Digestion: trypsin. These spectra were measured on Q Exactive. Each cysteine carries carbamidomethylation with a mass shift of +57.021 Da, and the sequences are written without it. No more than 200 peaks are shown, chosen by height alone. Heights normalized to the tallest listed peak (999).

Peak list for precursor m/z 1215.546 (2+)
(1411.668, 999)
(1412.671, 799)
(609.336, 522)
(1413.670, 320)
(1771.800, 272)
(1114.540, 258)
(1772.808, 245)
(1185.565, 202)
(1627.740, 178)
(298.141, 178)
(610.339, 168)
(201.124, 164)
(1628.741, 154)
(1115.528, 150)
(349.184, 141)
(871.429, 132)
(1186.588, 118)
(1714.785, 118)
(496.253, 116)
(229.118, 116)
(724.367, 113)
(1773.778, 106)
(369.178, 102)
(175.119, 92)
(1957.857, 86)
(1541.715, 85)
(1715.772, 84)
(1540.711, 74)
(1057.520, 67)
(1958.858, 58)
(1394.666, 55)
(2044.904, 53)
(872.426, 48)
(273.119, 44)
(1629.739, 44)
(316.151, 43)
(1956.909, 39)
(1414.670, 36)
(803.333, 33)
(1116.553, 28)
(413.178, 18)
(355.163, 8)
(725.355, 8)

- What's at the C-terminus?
  Arginine (R)

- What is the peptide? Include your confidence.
  1. DLSASGQGSSEPEAGWFDLFSSR (99%)

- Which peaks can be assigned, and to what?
  y12 1411.668
y12 M+1 1412.671
y5 609.336
y12 M+2 1413.670
y16 1771.800
y9 1114.540
y16 M+1 1772.808
y10 1185.565
y14 1627.740
b3-H2O 298.141
y5 M+1 610.339
a2 201.124
y14 M+1 1628.741
y3 349.184
y7 871.429
y15 1714.785
y4 496.253
b2 229.118
y6 724.367
b4-H2O 369.178
y1 175.119
y13 M+1 1541.715
y13 1540.711
y8 1057.520
y7 M+1 872.426
internal-SGQ 273.119
y14 M+2 1629.739
b3 316.151
y12 M+3 1414.670
internal-PEAG 355.163

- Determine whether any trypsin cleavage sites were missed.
  Zero missed sites.

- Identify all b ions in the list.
  b2 and b3.